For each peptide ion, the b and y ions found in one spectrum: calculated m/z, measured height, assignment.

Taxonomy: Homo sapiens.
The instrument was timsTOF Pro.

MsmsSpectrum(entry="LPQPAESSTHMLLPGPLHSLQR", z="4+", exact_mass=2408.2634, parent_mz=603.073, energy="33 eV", masses=[339.203, 416.262, 425.748, 454.259, 502.785, 503.294, 559.327, 590.277, 640.353, 681.390, 753.437, 780.398, 850.489, 887.475, 907.511, 911.447, 987.515, 997.512, 1004.564, 1036.041, 1117.648, 1179.546, 1230.732, 1361.772], heights=[364, 386, 327, 340, 327, 1000, 376, 426, 710, 318, 65, 37, 179, 302, 364, 231, 293, 188, 636, 244, 349, 120, 225, 198], label=["b3", "y3", "y7 2+", "y8 2+", "y9 2+", "y4", "y10 2+", "b11 2+", "y5", "y12 2+", "y6", "b15 2+", "y7", "y16 2+", "y8", "b9", "y18 2+", "b19 2+", "y9", "y19 2+", "y10", "b11", "y11", "y12"])

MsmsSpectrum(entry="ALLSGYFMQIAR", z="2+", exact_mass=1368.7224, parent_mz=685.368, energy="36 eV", masses=[246.156, 487.299, 618.339, 765.408, 928.471, 985.492, 1072.524, 1185.609], heights=[655, 351, 363, 363, 53, 316, 1000, 462], label=["y2", "y4", "y5", "y6", "y7", "y8", "y9", "y10"])

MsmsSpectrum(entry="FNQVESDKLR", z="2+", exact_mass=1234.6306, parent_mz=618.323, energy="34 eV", masses=[416.298, 531.325, 618.357, 747.400, 846.468, 974.527], heights=[693, 675, 772, 798, 456, 1000], label=["y3", "y4", "y5", "y6", "y7", "y8"])

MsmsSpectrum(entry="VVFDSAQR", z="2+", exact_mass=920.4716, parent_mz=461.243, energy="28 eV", masses=[461.239, 461.247, 576.274, 723.342, 822.410], heights=[239, 228, 150, 1000, 120], label=["b4", "y4", "y5", "y6", "y7"])

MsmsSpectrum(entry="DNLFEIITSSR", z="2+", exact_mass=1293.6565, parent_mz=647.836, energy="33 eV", masses=[343.161, 450.231, 490.230, 563.315, 619.272, 676.399, 732.356, 805.441, 952.510, 1033.520, 1065.594], heights=[339, 1000, 494, 512, 483, 914, 558, 839, 362, 351, 396], label=["b3", "y4", "b4", "y5", "b5", "y6", "b6", "y7", "y8", "b9", "y9"])

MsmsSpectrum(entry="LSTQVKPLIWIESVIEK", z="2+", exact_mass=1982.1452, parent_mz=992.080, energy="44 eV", masses=[529.298, 704.383, 980.614, 1003.546, 1326.767], heights=[829, 780, 1000, 732, 829], label=["b5", "y6", "b9", "y8", "y11"])

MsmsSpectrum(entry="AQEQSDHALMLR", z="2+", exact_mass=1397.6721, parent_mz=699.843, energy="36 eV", masses=[532.328, 603.365, 740.424, 855.451, 942.483, 1070.541, 1111.484], heights=[963, 571, 1000, 373, 304, 292, 541], label=["y4", "y5", "y6", "y7", "y8", "y9", "b10"])